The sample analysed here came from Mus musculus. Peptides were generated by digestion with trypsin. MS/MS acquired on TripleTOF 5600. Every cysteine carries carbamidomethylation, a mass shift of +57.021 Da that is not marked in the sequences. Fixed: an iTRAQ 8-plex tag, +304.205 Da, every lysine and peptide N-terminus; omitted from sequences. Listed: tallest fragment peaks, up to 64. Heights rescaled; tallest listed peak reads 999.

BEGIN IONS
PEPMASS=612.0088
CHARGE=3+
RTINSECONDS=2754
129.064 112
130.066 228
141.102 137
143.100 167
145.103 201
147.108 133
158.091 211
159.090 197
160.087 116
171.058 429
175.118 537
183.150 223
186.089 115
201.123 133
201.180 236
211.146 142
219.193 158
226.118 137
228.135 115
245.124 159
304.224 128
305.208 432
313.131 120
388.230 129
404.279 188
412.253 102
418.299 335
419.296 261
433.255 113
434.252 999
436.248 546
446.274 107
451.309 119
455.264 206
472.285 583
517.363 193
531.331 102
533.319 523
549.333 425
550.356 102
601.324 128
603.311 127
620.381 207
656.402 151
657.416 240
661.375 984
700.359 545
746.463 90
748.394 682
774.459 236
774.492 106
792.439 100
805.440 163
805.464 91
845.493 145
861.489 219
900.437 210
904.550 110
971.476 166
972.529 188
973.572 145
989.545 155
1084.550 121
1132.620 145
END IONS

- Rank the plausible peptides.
  EVQLAQIFEPLSR
Confidence: probable, 90%

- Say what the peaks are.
  158.091 = y1-NH3, 175.118 = y1, 201.123 = internal LS, 228.135 = y4-NH3^2+, 245.124 = y2-NH3, 305.208 = cleaved tag, 412.253 = internal VQLA, 434.252 = b1, 455.264 = y4-NH3, 472.285 = y4, 533.319 = b2, 601.324 = y5, 661.375 = b3, 746.463 = a4, 748.394 = y6, 774.459 = b4, 845.493 = b5, 861.489 = y7, 972.529 = y8-NH3, 973.572 = b6, 989.545 = y8

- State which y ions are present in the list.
  y1, y4, y5, y6, y7 and y8.

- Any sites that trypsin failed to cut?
  Zero.

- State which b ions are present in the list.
  b1, b2, b3, b4, b5 and b6.

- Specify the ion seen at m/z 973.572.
  It is b6 at m/z 973.572: the first 6 residues (EVQLAQ), charge 1+.